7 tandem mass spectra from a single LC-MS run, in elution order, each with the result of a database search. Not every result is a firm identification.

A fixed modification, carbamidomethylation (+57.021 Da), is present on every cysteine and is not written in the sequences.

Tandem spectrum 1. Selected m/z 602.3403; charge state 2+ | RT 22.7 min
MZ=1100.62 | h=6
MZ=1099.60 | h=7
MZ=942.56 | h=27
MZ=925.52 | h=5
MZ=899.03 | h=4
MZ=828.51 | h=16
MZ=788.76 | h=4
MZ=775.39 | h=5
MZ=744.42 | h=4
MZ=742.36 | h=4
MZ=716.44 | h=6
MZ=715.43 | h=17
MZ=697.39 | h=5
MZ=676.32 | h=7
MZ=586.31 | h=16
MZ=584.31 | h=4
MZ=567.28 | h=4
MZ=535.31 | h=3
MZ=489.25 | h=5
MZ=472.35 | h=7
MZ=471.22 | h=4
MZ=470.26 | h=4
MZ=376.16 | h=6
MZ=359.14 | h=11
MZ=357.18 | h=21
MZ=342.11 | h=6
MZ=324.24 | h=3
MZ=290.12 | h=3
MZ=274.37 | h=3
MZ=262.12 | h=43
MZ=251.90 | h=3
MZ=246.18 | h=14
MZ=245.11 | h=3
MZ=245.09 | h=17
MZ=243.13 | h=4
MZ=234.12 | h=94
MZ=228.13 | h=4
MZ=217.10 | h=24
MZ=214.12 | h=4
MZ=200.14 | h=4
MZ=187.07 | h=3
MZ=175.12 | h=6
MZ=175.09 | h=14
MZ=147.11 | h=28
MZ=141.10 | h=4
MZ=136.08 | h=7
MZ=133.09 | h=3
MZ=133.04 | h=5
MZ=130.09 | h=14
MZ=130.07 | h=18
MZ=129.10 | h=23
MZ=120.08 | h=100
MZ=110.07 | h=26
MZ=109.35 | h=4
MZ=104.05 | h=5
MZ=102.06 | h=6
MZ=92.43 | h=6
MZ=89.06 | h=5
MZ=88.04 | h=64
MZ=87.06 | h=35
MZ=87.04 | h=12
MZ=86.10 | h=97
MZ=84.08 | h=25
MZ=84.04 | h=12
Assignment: NFNINELIVK, 50%; NFNINELLVK, 50%
Precursor neutral mass: 1202.666 Da
Labelled peaks (best match): 84.04 [imm. E-H2O]; 84.08 [imm. K-NH3]; 86.10 [imm. L/I]; 87.06 [a_1]; 102.06 [imm. E]; 120.08 [imm. F]; 129.10 [y_1-H2O]; 130.09 [y_1-NH3]; 147.11 [y_1]; 200.14 [int NI-CO]; 228.13 [int NI]; 234.12 [a_2]; 243.13 [int EL]; 245.09 [b_2-NH3]; 246.18 [y_2]; 262.12 [b_2]; 357.18 [int INE]; 359.14 [b_3-NH3]; 376.16 [b_3]; 470.26 [int INEL]; 471.22 [int NINE]; 472.35 [y_4]; 489.25 [b_4]; 715.43 [y_6]; 716.44 [y_6 M+1]; 828.51 [y_7]; 942.56 [y_8]

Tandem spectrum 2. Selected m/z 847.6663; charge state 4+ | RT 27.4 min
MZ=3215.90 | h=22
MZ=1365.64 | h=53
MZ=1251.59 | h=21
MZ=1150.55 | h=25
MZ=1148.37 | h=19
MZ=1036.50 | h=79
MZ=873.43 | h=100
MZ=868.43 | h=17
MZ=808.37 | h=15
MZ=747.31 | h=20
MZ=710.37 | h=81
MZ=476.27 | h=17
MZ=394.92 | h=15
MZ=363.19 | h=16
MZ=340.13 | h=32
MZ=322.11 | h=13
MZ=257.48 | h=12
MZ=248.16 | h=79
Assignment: DSHHAAQHGMELGVKIPTINTNYYSFLDTK, 90%
PTMs: none
Mass error: +0.2 ppm
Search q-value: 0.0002
Precursor neutral mass: 3386.636 Da
Order taken from the database: D1-H3, H4-Q7, H8-I19, S25-F26, T29-K30
Labelled peaks: 248.16 [y_2]; 322.11 [b_3-H2O]; 340.13 [b_3]; 363.19 [y_3]; 476.27 [y_4]; 710.37 [y_6]; 747.31 [b_7]; 873.43 [y_7]; 1036.50 [y_8]; 1150.55 [y_9]; 1251.59 [y_10]; 1365.64 [y_11]

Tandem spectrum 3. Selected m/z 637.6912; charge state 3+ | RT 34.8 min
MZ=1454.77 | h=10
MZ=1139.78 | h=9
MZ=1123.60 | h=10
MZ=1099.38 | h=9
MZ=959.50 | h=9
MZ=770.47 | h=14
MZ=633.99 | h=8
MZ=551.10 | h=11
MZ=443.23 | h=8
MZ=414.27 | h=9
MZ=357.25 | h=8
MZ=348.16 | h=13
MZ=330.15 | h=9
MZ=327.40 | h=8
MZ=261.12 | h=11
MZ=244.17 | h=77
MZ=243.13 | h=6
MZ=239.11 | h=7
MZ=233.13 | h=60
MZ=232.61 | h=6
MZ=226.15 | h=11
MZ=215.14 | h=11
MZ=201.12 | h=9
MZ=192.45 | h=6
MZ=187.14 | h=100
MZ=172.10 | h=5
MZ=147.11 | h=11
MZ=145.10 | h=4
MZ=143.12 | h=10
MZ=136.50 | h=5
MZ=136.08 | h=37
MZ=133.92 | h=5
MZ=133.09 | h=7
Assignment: TLPYSLIDTHGLSVGLPK, 90%
PTMs: none
Mass error: +0.2 ppm
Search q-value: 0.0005
From protein: 2,3-bisphosphoglycerate-independent phosphoglycerate mutase (gpmI, P56196)
Location: 38-55
Precursor neutral mass: 1910.052 Da
Order taken from the database: T1-L2, P3-I7, D8-H10, G11-V14
Labelled peaks: 136.08 [imm. Y]; 147.11 [y_1]; 187.14 [a_2]; 201.12 [int SL]; 215.14 [b_2]; 226.15 [y_2-H2O]; 233.13 [int PY-CO]; 239.11 [int TH]; 244.17 [y_2]; 261.12 [int PY]; 330.15 [int PYS-H2O]; 348.16 [int PYS]; 357.25 [y_3]; 414.27 [y_4]; 770.47 [y_8]; 1123.60 [y_11]

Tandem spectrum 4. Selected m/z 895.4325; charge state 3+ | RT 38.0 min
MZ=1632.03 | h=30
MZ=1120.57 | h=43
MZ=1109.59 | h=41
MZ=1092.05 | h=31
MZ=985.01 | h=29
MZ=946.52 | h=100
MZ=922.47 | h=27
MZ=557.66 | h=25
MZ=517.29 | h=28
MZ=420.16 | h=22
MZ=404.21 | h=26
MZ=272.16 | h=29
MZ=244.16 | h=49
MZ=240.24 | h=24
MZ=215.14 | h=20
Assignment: ELELKDEDVACCLYGTSALLQEK, 60%; another sequence or form, 40%
Precursor neutral mass: 2683.276 Da
Labelled peaks: 215.14 [a_2]; 272.16 [int SAL]; 404.21 [y_3]; 517.29 [y_4]; 946.52 [y_9]; 1109.59 [y_10]

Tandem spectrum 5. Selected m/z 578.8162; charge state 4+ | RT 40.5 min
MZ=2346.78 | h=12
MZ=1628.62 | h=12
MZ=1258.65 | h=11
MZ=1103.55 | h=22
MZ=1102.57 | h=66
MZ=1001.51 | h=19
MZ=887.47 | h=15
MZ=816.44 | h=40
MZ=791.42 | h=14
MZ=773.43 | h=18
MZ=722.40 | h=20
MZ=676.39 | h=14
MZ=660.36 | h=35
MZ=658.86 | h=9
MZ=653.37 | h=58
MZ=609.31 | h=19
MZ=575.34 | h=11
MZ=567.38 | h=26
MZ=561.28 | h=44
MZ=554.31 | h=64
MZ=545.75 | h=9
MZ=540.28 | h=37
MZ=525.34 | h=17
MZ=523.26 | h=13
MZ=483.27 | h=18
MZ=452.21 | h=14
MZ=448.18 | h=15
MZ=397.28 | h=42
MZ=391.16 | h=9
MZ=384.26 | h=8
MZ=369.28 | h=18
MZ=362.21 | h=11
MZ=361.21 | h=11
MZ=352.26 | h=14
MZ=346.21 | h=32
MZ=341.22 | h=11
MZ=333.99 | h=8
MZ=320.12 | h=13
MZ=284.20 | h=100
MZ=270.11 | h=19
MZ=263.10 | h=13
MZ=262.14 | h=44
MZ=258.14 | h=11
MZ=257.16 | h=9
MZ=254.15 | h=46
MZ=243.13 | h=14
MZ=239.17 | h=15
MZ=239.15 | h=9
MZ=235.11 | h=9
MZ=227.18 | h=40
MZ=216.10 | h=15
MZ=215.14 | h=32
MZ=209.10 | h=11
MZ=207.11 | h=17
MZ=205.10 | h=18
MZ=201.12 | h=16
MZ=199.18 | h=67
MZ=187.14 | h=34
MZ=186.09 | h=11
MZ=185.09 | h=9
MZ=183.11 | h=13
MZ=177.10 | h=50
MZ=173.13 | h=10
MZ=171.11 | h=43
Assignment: ILGILGAGFDPGVTNAYVAHAQK, 99%
PTMs: none
Mass error: +1.4 ppm
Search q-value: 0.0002
Precursor neutral mass: 2311.236 Da
Order taken from the database: L5-G6, A7-P11, G12-V13, A21-K23
Labelled peaks: 171.11 [int LG]; 173.13 [int VT-CO]; 177.10 [int GF-CO]; 183.11 [int VT-H2O]; 186.09 [int NA]; 199.18 [a_2]; 201.12 [int VT]; 205.10 [int GF]; 207.11 [int AY-CO]; 209.10 [int AH]; 216.10 [int TN]; 227.18 [b_2]; 235.11 [int AY]; 254.15 [int PGV]; 257.16 [y_2-H2O]; 258.14 [y_2-NH3]; 263.10 [int FD]; 270.11 [int DPG]; 284.20 [b_3]; 320.12 [int GFD]; 341.22 [int GILG]; 346.21 [y_3]; 369.28 [a_4]; 391.16 [int AGFD]; 397.28 [b_4]; 483.27 [y_4]; 540.28 [int PGVTNA]; 554.31 [y_5]; 567.38 [b_6]; 653.37 [y_6]; 816.44 [y_7]; 887.47 [y_8]; 1001.51 [y_9]; 1102.57 [y_10]; 1103.55 [y_10 M+1]; 1258.65 [y_12]

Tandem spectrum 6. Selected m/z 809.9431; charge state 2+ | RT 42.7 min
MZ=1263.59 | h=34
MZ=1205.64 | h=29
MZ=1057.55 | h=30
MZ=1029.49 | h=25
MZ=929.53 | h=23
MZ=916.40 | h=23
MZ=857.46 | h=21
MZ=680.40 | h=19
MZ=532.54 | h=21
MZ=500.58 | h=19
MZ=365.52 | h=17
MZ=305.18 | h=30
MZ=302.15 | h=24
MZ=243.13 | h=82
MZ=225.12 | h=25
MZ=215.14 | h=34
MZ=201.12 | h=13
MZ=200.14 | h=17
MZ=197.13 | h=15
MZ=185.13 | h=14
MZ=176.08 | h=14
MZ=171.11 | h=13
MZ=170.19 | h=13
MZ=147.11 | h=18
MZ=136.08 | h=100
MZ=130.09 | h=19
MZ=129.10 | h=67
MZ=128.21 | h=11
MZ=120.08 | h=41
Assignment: IGMIFQHFNLLSAK, 90%
PTMs: none
Mass error: +0.9 ppm
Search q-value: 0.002
From protein: Methionine import ATP-binding protein MetN (metN, O26096)
Location: 82-95
Precursor neutral mass: 1617.872 Da
Order taken from the database: I1-G2, I4-Q6, H7-L11, S12-A13
Labelled peaks: 120.08 [imm. F]; 129.10 [y_1-H2O]; 130.09 [y_1-NH3]; 147.11 [y_1]; 171.11 [b_2]; 200.14 [y_2-H2O]; 201.12 [y_2-NH3]; 302.15 [b_3]; 305.18 [y_3]; 929.53 [y_8]

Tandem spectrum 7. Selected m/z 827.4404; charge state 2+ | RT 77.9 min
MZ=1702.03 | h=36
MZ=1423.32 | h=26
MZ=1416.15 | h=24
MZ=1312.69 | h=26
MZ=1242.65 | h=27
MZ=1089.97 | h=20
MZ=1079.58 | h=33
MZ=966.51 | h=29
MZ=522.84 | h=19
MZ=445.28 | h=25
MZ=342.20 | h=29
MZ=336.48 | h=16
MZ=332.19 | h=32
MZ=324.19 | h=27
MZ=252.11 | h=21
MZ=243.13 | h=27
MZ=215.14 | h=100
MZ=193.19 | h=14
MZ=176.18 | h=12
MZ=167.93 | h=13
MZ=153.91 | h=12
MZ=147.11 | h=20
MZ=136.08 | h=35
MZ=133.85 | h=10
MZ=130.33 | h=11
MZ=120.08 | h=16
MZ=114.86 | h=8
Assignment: EIVAYLDEYIIGQK, 90%
PTMs: none
Mass error: +0.1 ppm
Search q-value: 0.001
From protein: ATP-dependent protease ATPase subunit HslU (hslU, O25254)
Location: 10-23
Precursor neutral mass: 1652.866 Da
Order taken from the database: E1-I2, A4-I10, G12-Q13
Labelled peaks: 136.08 [imm. Y]; 147.11 [y_1]; 215.14 [a_2]; 243.13 [b_2]; 324.19 [b_3-H2O]; 332.19 [y_3]; 342.20 [b_3]; 445.28 [y_4]; 1312.69 [y_11]

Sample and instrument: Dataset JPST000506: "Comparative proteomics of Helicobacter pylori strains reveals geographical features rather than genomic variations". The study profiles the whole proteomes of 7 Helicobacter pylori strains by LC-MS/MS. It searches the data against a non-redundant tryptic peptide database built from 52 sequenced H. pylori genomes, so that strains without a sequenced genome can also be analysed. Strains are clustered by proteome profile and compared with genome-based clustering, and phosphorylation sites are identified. The sample: organism: Helicobacter pylori. Cleaved with trypsin.